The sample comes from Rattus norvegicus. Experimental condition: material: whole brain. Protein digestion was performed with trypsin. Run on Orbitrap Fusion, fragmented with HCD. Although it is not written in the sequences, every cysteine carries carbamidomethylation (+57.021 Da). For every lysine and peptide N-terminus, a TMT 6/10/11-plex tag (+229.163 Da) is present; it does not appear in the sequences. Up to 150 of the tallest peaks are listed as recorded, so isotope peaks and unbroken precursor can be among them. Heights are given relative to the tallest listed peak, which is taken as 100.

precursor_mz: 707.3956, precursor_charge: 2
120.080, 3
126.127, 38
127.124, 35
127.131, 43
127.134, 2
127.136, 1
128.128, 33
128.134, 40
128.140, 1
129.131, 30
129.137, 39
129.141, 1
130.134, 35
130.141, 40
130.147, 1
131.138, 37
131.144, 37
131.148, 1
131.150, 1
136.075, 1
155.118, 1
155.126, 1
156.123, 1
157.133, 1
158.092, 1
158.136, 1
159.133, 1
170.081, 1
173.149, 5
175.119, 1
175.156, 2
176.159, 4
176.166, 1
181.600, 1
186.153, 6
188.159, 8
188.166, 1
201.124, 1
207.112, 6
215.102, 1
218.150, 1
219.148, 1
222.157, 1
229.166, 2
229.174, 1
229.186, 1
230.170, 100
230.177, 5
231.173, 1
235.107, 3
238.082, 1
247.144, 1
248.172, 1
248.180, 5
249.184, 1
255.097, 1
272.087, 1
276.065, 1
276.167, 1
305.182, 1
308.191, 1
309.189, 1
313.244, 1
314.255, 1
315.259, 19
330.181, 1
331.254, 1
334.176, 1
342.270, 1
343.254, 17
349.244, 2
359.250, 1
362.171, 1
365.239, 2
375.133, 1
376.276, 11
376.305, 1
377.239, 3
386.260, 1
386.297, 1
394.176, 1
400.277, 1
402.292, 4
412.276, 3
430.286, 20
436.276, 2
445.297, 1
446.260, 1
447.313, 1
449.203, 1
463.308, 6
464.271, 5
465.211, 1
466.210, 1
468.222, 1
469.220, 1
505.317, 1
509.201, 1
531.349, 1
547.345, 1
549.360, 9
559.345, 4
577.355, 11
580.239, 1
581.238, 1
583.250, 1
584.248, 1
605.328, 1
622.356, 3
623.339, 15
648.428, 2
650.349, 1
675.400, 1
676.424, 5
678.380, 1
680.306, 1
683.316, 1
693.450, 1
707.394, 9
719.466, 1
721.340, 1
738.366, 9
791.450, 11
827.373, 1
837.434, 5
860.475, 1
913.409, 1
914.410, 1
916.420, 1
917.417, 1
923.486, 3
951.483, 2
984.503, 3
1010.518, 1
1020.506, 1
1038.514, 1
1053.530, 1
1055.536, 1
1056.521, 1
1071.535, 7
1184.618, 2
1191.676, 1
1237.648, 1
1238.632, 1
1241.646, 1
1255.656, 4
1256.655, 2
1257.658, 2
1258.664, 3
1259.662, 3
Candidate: ISFVDCSK
How sure: 0.99
PTMs: only the fixed ones | Monoisotopic mass: 1412.7739 Da | Error: +1.9 ppm | Explained intensity: 86% | Backbone bonds with an ion: 7 of 7 | Protein's organism: Rattus norvegicus | Observed mass: 1412.777 Da
Identified fragments:
ion	m/z
Imm-F	120.080
reporter	126.127
reporter	127.124
reporter	127.131
reporter	127.134
reporter	127.136
reporter	128.128
reporter	128.134
reporter	128.140
reporter	129.131
reporter	129.137
reporter	129.141
reporter	130.134
reporter	130.141
reporter	130.147
reporter	131.138
reporter	131.144
reporter	131.148
reporter	131.150
internal SF-CO	207.112
internal VD	215.102
internal FV-CO	219.148
tag ion	230.170
tag ion+i	231.173
internal SF	235.107
internal FV	247.144
internal DC	276.065
a1	315.259
internal SFV	334.176
b1	343.254
y1-NH3	359.250
internal FVD	362.171
internal VDC	375.133
y1	376.276
a2	402.292
b2-H2O	412.276
b2	430.286
y2-H2O	445.297
internal SFVD	449.203
y2	463.308
a3	549.360
b3-H2O	559.345
b3	577.355
y3-H2O	605.328
y3	623.339
a4	648.428
b4	676.424
prec²⁺	707.394
y4-NH3	721.340
y4	738.366
b5	791.450
y5	837.434
a6	923.486
b6	951.483
y6	984.503
a7	1010.518
b7-H2O	1020.506
b7	1038.514
y7-H2O	1053.530
y7	1071.535